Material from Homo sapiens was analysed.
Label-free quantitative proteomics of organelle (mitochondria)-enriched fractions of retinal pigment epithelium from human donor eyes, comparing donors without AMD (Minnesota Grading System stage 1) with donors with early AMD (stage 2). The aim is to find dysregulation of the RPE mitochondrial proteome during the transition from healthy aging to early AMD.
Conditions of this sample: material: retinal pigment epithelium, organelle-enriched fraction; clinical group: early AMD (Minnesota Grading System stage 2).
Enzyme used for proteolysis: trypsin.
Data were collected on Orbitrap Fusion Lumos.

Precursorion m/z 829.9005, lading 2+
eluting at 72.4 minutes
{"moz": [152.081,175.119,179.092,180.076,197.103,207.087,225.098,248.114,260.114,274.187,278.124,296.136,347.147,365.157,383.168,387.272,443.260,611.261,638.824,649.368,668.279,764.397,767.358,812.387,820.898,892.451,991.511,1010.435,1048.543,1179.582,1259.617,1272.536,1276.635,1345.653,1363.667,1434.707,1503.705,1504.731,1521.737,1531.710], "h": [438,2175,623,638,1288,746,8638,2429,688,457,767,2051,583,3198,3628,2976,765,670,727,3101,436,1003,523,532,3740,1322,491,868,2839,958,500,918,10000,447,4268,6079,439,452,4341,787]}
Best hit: HSASPMGVQDFDIVR, 99%
Chemical formula: C71H111N21O23S
Calculated monoisotopic mass: 1657.7882 Da
Explained intensity: 89%
Bonds covered: 13 of 14
Protein match: Thromboxane-A synthase (TBXAS1, P24557)
Observed mass: 1657.786 Da
Order not shown by the fragments: F11-D12
Fragment matches:
175.12: y1
197.10: a2
207.09: b2-H2O
225.10: b2
274.19: y2
278.12: b3-H2O
296.14: b3
365.16: b4-H2O
383.17: b4
387.27: y3
611.26: b6
638.82: y11^2
649.37: y5
668.28: b7
764.40: y6
767.36: b8
820.90: prec-H2O^2
892.45: y7
991.51: y8
1010.44: b10
1048.54: y9
1179.58: y10
1259.62: y11-NH3
1272.54: b12
1276.64: y11
1345.65: y12-H2O
1363.67: y12
1434.71: y13
1521.74: y14